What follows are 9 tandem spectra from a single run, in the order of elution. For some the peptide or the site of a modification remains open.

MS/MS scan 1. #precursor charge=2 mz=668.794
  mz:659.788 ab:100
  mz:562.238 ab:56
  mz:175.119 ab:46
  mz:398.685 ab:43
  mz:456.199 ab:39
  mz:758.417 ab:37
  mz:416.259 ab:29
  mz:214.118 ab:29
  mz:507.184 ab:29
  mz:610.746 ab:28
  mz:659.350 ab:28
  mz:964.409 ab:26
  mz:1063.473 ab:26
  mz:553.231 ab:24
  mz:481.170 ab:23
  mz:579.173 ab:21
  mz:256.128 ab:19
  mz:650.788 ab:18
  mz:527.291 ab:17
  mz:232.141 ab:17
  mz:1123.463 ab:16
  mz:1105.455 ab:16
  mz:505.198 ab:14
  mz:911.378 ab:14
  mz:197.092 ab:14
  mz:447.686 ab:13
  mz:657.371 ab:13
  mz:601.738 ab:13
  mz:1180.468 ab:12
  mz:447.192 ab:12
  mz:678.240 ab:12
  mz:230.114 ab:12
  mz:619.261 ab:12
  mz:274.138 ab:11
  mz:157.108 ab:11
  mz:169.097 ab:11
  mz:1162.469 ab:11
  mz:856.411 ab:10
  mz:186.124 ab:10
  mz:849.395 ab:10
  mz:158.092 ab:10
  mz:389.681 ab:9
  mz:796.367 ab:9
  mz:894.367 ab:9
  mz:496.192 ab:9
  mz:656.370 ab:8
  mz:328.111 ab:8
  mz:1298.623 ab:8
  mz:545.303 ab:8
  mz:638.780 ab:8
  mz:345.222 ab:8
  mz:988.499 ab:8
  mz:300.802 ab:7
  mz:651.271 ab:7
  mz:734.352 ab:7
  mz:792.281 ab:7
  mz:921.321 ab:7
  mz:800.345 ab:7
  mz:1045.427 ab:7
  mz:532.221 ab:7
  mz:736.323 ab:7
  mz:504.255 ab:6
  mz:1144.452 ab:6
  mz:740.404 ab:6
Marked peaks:
ion	m/z
y1-H2O	157.108
y1-NH3	158.092
y1	175.119
a2	186.124
b2-NH3	197.092
b2	214.118
y2	232.141
y3	345.222
y4	416.259
y9-H2O^2+	447.192
y9-NH3^2+	447.686
y9^2+	456.199
y10-NH3^2+	505.198
y5-H2O	527.291
y5	545.303
y11-H2O^2+	553.231
y11^2+	562.238
b5	579.173
y12-NH3^2+	610.746
y12^2+	619.261
y7	659.350
p-H2O^2+	659.788
b6	678.240
y8-H2O	740.404
y8	758.417
b8	792.281
y9-NH3	894.367
y9	911.378
b9	921.321
b11	1105.455
y11	1123.463
b12-H2O	1144.452
b12	1162.469
Top candidate: VNPDDVGGEALGR + a calcium ion in place of two protons (+37.947 Da) (site open)
Confidence in the match: good, 90%
Neutral mass: 1335.573 Da

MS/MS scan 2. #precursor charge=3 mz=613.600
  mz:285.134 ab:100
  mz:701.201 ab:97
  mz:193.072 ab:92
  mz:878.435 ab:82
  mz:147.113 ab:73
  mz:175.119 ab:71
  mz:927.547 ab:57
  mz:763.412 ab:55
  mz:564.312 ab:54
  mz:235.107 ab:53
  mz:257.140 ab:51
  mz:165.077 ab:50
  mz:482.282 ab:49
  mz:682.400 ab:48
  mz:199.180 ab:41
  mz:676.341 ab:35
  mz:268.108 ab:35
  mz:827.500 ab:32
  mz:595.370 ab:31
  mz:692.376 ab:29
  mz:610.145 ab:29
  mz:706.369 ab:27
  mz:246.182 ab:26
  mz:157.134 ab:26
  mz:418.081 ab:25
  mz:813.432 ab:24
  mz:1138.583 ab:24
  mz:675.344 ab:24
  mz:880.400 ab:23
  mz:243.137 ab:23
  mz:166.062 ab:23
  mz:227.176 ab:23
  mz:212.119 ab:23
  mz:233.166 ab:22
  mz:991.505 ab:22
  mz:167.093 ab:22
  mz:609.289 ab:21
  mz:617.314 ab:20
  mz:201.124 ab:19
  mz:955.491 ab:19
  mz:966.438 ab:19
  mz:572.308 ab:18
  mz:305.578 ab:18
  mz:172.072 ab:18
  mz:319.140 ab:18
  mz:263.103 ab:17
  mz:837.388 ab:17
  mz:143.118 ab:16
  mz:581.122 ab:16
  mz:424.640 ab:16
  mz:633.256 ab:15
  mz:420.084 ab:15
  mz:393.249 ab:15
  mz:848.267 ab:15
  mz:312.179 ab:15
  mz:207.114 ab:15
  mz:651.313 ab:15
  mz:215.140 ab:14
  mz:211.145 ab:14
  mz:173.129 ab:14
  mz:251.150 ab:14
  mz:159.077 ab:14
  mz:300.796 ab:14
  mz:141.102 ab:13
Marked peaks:
ion	m/z
y1	147.113
y2	246.182
a2	257.140
b2	285.134
int(GNF)	319.140
y3	393.249
b6^2+	424.640
y5	564.312
y6-NH3	675.344
y6	692.376
b5	701.201
y7	763.412
b6	848.267
y8	878.435
y9	991.505
y10	1138.583
Top candidate: FHPEHFLDAQGNFVK with an iron(III) ion in place of three protons (+52.911 Da); the site is not settled
Confidence in the match: good, 90%
Neutral mass: 1837.778 Da

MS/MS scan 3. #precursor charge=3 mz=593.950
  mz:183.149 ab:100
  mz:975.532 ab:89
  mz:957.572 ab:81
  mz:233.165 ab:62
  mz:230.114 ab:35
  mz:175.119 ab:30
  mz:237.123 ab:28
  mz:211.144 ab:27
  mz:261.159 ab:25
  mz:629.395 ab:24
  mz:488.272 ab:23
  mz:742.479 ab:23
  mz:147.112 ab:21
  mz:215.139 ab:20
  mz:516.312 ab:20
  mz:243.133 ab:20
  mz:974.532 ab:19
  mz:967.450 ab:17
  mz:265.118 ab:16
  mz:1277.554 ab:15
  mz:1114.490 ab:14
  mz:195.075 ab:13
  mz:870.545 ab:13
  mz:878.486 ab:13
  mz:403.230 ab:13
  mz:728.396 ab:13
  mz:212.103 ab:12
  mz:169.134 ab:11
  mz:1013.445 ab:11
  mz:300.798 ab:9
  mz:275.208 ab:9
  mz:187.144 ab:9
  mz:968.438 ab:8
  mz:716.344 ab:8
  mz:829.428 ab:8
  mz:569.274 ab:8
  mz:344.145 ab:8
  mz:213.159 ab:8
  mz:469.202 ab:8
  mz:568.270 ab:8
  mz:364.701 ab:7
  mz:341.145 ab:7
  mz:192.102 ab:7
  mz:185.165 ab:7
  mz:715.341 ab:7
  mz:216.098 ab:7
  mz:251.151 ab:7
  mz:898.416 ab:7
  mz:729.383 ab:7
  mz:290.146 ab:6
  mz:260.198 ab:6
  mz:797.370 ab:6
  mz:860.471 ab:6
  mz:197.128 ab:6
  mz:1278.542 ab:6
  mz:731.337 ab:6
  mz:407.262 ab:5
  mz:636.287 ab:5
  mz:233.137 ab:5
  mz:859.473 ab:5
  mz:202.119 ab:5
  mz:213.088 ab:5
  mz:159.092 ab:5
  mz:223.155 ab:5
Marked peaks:
ion	m/z
y1	147.112
a2	233.165
b2	261.159
y2	275.208
y6	797.370
y7	898.416
y8	1013.445
y9	1114.490
y10	1277.554
Top candidate: LFLEYTDTS[Formyl]YEDKK
Confidence in the match: fair, 70%
Neutral mass: 1778.828 Da

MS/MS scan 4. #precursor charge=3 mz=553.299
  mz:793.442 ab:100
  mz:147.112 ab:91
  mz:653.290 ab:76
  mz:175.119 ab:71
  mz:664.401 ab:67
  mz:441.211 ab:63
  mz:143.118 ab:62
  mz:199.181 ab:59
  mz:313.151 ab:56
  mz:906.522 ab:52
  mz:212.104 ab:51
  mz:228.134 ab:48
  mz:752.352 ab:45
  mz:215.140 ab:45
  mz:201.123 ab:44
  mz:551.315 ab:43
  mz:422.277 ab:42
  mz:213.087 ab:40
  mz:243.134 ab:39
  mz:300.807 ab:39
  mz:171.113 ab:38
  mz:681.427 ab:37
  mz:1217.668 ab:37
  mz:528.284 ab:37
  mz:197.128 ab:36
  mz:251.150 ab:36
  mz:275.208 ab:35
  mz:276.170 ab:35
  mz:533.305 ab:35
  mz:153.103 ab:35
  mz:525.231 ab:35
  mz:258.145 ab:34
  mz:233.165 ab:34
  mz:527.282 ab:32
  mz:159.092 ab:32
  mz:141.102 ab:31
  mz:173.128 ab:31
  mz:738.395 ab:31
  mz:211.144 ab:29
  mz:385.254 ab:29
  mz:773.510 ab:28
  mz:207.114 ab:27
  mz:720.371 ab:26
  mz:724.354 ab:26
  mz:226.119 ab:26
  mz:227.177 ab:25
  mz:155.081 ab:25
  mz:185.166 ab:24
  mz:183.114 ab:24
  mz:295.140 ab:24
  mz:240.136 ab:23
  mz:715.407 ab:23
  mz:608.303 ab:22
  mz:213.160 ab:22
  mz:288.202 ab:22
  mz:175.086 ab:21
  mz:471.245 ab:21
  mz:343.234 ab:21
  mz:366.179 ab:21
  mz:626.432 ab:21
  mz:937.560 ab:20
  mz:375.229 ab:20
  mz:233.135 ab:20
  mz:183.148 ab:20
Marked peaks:
ion	m/z
y1	147.112
b2	226.119
y2	275.208
int(PNT-H2O)	295.140
int(PNT)	313.151
y3	422.277
b4	441.211
int(PNTPD)	525.231
y4-H2O	533.305
y4	551.315
b6	653.290
y5	664.401
b7	752.352
y6	793.442
y7	906.522
y10	1217.668
Top candidate: [Carbamidomethyl]-APNTPDVLEIEFKK
Confidence in the match: fair, 75%
Neutral mass: 1656.875 Da

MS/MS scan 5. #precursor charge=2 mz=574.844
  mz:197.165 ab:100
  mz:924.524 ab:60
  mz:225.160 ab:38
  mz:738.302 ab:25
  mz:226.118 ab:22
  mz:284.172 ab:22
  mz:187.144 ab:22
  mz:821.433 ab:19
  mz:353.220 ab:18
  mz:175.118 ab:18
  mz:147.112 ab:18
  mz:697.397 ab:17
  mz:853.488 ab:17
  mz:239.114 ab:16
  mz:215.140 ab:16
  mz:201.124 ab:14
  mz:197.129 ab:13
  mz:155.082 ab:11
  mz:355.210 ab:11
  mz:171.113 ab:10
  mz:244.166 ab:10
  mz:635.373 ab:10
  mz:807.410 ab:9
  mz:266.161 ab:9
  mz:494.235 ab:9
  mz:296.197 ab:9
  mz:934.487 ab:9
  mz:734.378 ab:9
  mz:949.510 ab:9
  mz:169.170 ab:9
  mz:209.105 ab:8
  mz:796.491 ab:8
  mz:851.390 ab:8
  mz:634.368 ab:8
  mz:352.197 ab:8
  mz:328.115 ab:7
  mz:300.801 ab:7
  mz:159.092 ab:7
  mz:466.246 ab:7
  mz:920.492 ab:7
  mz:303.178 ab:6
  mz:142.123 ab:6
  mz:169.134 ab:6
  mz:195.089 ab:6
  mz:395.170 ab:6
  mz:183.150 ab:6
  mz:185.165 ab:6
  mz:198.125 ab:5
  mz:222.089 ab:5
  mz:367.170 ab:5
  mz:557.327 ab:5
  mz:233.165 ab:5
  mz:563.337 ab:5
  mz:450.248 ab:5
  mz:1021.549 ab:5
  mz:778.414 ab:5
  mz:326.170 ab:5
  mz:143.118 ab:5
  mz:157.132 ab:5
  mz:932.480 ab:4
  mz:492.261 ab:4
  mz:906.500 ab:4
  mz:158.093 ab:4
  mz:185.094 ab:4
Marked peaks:
ion	m/z
int(VA-CO)	143.118
y1	147.112
int(VA)	171.113
a2	197.165
int(AH)	209.105
b2	225.160
y2-H2O	266.161
y2	284.172
b3	296.197
b4	353.220
y3	355.210
y7	697.397
y9	853.488
y10	924.524
Top candidate: [Delta:H(2)C(2)]-VVAGVASALAHK
Confidence in the match: fair, 80%
Neutral mass: 1147.673 Da

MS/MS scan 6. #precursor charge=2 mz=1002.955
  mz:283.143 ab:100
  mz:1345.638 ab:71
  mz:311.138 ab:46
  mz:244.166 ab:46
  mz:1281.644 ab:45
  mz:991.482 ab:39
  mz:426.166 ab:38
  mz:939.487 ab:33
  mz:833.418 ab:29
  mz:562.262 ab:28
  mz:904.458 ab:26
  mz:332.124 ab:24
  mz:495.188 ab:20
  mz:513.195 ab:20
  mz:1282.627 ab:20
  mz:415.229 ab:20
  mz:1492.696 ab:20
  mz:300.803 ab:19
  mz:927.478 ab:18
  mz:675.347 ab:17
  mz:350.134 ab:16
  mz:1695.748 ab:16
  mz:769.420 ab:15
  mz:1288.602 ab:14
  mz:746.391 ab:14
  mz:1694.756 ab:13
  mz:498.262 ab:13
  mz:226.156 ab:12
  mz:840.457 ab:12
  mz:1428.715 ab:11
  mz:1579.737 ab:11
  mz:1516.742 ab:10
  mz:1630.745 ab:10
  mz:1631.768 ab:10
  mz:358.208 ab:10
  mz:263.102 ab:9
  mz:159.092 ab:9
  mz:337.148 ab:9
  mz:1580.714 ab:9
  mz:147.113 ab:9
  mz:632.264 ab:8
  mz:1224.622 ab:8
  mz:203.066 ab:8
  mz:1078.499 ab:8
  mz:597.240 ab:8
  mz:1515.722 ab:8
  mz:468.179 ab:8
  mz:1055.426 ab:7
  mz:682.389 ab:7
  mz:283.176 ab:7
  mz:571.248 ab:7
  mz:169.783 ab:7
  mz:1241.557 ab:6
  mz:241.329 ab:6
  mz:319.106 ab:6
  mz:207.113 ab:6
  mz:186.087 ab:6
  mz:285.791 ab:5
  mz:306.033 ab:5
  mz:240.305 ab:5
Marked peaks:
ion	m/z
y1	147.113
int(DS)	203.066
y2-H2O	226.156
y2	244.166
int(FD)	263.102
a2	283.143
b2	311.138
int(M[Oxidation]GN)	319.106
int(FDS-H2O)	332.124
int(FDS)	350.134
y3	358.208
y4	415.229
b3	426.166
b4-H2O	495.188
b4	513.195
y5	562.262
y6	675.347
y7-CH4SO	682.389
y7	746.391
y8-CH4SO	769.420
y8	833.418
y9-CH4SO	840.457
y9	904.458
y10	991.482
y11	1078.499
y13-CH4SO	1224.622
y14-CH4SO	1281.644
y13	1288.602
y14	1345.638
y15-CH4SO	1428.715
y15	1492.696
y16	1579.737
y17	1694.756
y17 iso1	1695.748
Top candidate: YFDSFGD[Dehydrated]LSSASAIM[Oxidation]GNPK
Confidence in the match: fair, 80%
Alternatives: YFDSFGDLS[Dehydrated]SASAIM[Oxidation]GNPK - speculative, 5%
Localization is not certain.
Neutral mass: 2003.895 Da

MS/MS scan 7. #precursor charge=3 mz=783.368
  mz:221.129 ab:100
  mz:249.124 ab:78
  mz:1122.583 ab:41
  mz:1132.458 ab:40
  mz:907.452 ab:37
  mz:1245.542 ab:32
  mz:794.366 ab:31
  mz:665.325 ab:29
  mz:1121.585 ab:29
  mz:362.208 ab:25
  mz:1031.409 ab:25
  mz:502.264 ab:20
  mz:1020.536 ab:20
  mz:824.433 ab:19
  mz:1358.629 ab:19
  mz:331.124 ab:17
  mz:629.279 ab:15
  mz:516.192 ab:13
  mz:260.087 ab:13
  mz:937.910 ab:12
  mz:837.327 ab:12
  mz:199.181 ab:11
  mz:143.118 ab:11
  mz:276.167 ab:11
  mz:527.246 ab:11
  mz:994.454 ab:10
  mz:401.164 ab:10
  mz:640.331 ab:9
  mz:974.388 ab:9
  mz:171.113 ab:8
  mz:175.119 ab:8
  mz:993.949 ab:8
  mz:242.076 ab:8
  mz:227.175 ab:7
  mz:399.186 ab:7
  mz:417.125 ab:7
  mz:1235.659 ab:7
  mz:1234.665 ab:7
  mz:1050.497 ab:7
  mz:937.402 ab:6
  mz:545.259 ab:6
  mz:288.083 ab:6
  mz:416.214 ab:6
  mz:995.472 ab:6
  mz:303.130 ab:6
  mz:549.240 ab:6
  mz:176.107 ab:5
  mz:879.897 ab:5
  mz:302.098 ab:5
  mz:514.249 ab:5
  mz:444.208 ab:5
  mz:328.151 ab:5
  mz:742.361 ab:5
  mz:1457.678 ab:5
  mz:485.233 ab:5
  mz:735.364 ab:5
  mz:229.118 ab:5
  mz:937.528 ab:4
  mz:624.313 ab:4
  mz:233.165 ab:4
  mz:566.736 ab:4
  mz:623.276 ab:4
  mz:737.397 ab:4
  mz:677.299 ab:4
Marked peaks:
ion	m/z
y1	175.119
int(LL-CO)	199.181
a2	221.129
int(LL)	227.175
int(LD)	229.118
b2	249.124
int(DGD)	288.083
int(GDE)	302.098
b3	362.208
int(LDGD)	401.164
int(DGDE)	417.125
y5	549.240
y10^2+	566.736
y11^2+	623.276
y6	677.299
y7	837.327
y16^2+	879.897
y17^2+	937.402
y17^2+ iso1	937.910
y8	974.388
y18^2+	993.949
y18^2+ iso1	994.454
y9	1031.409
y19^2+	1050.497
y10	1132.458
y11	1245.542
y12	1358.629
y13	1457.678
Top candidate: TFLLDGDEVIITGHC[Carbamidomethyl]QGD[Dehydrated]GYR
Confidence in the match: good, 85%
Elemental formula: C102H154N28O34S
Monoisotopic mass: 2347.0903 Da
Bond coverage: 14 of 20
Species: Rattus norvegicus
Neutral mass: 2347.082 Da

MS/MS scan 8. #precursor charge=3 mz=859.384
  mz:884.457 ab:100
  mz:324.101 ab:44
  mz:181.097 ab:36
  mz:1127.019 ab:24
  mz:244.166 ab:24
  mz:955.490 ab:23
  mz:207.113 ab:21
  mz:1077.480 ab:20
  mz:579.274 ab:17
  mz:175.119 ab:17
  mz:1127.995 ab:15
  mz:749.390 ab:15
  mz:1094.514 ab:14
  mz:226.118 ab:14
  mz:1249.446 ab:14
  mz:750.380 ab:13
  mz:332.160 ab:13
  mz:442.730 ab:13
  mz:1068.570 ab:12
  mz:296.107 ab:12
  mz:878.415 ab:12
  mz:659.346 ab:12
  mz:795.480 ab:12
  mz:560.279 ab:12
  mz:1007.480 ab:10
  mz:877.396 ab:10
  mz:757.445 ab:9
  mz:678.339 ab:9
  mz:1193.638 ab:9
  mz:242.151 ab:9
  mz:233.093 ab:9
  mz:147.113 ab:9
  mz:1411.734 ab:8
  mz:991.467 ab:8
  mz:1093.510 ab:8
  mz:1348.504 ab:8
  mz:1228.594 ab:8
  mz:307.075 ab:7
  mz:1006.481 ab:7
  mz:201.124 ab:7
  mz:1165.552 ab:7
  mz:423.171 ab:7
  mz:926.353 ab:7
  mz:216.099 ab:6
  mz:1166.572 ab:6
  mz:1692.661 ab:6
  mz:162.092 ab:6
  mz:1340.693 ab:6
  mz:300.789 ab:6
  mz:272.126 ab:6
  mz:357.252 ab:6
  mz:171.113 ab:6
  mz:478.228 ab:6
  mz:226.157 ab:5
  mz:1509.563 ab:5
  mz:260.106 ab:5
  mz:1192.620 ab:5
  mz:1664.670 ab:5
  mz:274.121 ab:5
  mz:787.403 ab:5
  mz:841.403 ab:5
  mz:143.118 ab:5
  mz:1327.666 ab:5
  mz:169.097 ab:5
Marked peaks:
ion	m/z
int(VA-CO)	143.118
int(AP)	169.097
int(VA)	171.113
y1	175.119
int(PQ)	226.118
int(C[Carbamidomethyl]V)	260.106
y5-NH3^2+	272.126
int(C[Carbamidomethyl]L)	274.121
a2	296.107
b2	324.101
b3	423.171
y8^2+	442.730
y5	560.279
y6	659.346
y7	787.403
y16^2+	877.396
y8	884.457
y9	955.490
y18^2+	991.467
y10	1068.570
y20^2+	1077.480
y21^2+	1127.019
y11	1228.594
b11	1249.446
y12	1327.666
b12	1348.504
a15	1664.670
b15	1692.661
Top candidate: YC[Carbamidomethyl]VGDEVSMADVC[Carbamidomethyl]LAPQVANAER with a sodium ion in place of a proton (+21.982 Da) (unlocalised)
Confidence in the match: good, 90%
Species: Rattus norvegicus
Neutral mass: 2575.130 Da

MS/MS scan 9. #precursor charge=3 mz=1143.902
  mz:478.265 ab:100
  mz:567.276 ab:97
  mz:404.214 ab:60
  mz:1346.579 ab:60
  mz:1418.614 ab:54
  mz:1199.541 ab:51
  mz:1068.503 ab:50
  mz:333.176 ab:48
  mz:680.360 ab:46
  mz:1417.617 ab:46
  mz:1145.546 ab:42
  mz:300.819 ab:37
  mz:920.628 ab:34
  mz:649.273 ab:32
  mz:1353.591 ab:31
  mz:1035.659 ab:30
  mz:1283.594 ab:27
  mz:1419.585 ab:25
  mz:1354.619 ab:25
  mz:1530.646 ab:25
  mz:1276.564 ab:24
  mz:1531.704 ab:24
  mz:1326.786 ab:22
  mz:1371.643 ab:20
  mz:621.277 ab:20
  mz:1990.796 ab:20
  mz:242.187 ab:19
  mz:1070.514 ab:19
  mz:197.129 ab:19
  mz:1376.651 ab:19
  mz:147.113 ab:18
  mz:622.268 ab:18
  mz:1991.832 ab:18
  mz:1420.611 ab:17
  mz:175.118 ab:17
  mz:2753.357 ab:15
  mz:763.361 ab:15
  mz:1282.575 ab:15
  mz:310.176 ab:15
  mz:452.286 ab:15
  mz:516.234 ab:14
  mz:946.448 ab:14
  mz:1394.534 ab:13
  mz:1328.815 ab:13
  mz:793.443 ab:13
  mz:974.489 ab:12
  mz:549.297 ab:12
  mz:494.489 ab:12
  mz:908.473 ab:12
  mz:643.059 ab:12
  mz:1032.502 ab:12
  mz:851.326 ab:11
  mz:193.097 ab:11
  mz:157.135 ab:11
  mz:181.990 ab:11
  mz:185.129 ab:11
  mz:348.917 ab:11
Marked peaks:
ion	m/z
y1	147.113
int(IA-CO)	157.135
int(IA)	185.129
int(PV)	197.129
b2	242.187
y3	333.176
y4	404.214
int(PVIAA)	452.286
y5	567.276
y6	680.360
y7	793.443
y8	908.473
b9	920.628
b10	1035.659
y9	1068.503
y10	1199.541
y11-CH4SO	1282.575
b13	1326.786
y11	1346.579
y12	1417.617
y12 iso1	1418.614
Top candidate: IKKPVIAAVN[Deamidated]GYALGGGC[Carbamidomethyl]ELAM[Oxidation]MC[Carbamidomethyl]DIIYAGEK
Confidence in the match: good, 90%
Elemental formula: C150H245N37O46S4
Monoisotopic mass: 3428.6852 Da
Bond coverage: 15 of 31
Species: Rattus norvegicus
Neutral mass: 3428.684 Da

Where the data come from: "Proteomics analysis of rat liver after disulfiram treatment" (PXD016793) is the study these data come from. The sample was sourced from Rattus norvegicus. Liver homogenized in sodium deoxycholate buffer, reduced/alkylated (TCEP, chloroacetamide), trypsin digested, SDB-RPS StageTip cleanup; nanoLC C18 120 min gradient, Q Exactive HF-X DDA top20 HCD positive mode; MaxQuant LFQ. The sample: strain: Sprague-Dawley; material: liver; treatment: disulfiram; dose: 100 mg/kg body weight; medium: standard diet; time: 12 weeks. Digest: trypsin. Peptide fragmentation: HCD.